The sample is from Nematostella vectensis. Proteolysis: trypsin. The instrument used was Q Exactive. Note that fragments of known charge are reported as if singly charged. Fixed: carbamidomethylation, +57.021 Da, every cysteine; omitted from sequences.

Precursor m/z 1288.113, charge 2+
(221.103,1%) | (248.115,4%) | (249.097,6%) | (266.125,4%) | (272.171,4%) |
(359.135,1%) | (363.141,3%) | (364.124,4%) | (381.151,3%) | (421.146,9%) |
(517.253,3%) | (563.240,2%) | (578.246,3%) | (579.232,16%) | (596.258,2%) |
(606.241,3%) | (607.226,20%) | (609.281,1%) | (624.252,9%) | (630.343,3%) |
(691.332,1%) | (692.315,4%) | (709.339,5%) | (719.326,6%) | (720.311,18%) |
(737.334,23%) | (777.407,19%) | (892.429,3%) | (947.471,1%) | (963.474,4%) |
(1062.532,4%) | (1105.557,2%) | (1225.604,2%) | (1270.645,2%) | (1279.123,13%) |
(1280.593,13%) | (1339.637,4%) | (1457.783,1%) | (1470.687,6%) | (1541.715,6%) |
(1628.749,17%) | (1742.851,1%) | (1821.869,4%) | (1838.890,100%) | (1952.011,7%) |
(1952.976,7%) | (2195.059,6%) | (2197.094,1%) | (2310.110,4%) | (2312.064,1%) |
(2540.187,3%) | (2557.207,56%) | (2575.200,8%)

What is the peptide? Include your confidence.
QHDGWLPISAMNYVADFLNMPR
How sure: near certain

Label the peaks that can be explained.
  272.171 y2
  517.253 y4
  630.343 y5
  777.407 y6
  892.429 y7
  963.474 y8
  1062.532 y9
  1225.604 y10
  1339.637 y11
  1470.687 y12
  1541.715 y13
  1628.749 y14
  1838.890 y16
  2195.059 y19
  2310.110 y20
  266.125 b2
  381.151 b3
  624.252 b5
  737.334 b6
  947.471 b8
  1105.557 b10
  1821.869 y16-17
  248.115 b2-18
  249.097 b2-17
  363.141 b3-18
  364.124 b3-17
  421.146 b4-17
  606.241 b5-18
  607.226 b5-17
  719.326 b6-18
  720.311 b6-17
  596.258 a5
  709.339 a6
  1279.123 parent-18(2+)
  359.135 internal DGW

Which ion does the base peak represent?
The peak at m/z 1838.890 is y16: the last 16 residues (PISAMNYVADFLNMPR), charge 1+.

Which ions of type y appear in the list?
y2, y4, y5, y6, y7, y8, y9, y10, y11, y12, y13, y14, y16, y19 and y20.